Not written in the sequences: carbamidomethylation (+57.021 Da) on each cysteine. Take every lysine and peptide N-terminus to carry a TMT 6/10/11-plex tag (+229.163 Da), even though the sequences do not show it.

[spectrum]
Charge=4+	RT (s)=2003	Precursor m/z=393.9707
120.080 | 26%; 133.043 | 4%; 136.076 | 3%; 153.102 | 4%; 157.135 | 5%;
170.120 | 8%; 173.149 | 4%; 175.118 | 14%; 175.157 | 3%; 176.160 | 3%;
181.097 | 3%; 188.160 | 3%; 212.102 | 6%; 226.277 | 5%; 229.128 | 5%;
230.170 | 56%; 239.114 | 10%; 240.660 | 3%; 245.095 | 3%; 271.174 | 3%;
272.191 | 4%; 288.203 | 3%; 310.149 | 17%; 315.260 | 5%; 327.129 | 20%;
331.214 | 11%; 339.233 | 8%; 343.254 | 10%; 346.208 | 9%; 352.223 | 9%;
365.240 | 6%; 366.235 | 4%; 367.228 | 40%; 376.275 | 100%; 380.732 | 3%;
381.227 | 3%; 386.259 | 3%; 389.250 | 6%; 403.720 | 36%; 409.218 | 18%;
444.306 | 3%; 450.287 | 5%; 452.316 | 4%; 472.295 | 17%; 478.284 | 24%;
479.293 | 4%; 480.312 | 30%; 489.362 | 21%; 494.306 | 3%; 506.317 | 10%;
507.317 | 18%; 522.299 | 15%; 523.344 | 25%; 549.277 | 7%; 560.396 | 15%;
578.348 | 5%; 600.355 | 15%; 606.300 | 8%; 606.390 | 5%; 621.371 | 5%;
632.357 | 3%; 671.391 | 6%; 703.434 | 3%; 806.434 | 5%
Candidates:
- HLPNDPM(ox)FK (near certain)
Source protein: Citrate synthase, mitochondrial (CS, O75390)
Organism: Homo sapiens
Precursor neutral mass: 1571.854 Da
Order not shown by the fragments: P3-N4, P6-M7
Annotation: 120.080 -> immonium F, 230.170 -> cleaved tag, 240.660 -> b2^2, 327.129 -> internal PND, 339.233 -> a1, 346.208 -> b4^2, 367.228 -> b1, 376.275 -> y1, 403.720 -> b5^2, 452.316 -> a2, 480.312 -> b2, 506.317 -> y2-NH3, 523.344 -> y2, 703.434 -> y4-CH4SO, 806.434 -> b5

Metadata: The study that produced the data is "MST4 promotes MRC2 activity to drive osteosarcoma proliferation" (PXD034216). The biological source of the sample is Homo sapiens. Sample conditions: strain: SaOS-2; material: osteosarcoma cells; tmt mix: MST4 overexpression and empty vector control, three replicates each. Peptides were generated by digestion with trypsin. Instrument used: Orbitrap Fusion. Fragmentation used: HCD.